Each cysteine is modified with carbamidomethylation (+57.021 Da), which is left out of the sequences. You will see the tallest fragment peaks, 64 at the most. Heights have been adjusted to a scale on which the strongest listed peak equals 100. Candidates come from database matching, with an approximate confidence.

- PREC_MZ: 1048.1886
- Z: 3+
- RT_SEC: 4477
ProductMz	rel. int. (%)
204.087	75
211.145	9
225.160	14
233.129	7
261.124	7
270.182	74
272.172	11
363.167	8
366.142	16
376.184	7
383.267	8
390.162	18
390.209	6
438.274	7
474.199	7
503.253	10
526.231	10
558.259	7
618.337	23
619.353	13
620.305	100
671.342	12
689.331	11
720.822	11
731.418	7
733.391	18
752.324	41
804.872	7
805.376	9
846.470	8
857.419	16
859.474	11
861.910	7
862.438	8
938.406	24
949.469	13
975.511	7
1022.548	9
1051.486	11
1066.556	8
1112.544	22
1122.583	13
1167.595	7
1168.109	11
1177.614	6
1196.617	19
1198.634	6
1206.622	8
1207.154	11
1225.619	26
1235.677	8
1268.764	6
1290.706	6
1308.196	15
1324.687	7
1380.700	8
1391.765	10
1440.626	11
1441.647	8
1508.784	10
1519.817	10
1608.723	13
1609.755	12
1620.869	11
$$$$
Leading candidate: APIPEGN(HexNAc2Hex2)ITQGVIFELLPFNDK
Probability correct: 0.90
Theoretical neutral mass: 3141.5381 Da | Mass error: +1.9 ppm | Bond coverage: 10 of 21 | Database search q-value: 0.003
Peaks accounted for: 376.184 y3+; 620.305 y5+; 733.391 y6+; 846.470 y7+; 975.511 y8+; 1122.583 y9+; 1235.677 y10+; 618.337 y10++; 1391.765 y12+; 1519.817 y13+; 1620.869 y14+; 1177.614 b12+; 1290.706 b13+; 204.087 HexNAc; 366.142 HexHexNAc; 1206.622 Y0++; 1308.196 Y1++; 270.182 int GVI; 474.199 int PFND

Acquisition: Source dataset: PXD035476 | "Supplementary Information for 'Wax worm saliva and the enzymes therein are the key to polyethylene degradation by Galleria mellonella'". The sample originates from Galleria mellonella. Saliva diluted in Tris-Cl/NaCl/DTT/glycerol buffer; tryptic peptides separated on Easy-nLC 1000 with PepMap C18 (15 cm), 60 min gradient; Q Exactive HF, data-dependent top-15 HCD, positive mode; Sequest/Proteome Discoverer search. Experimental condition: material: saliva; time: larva; medium: beeswax. Protein digestion was performed with trypsin. Data were collected on Q Exactive HF.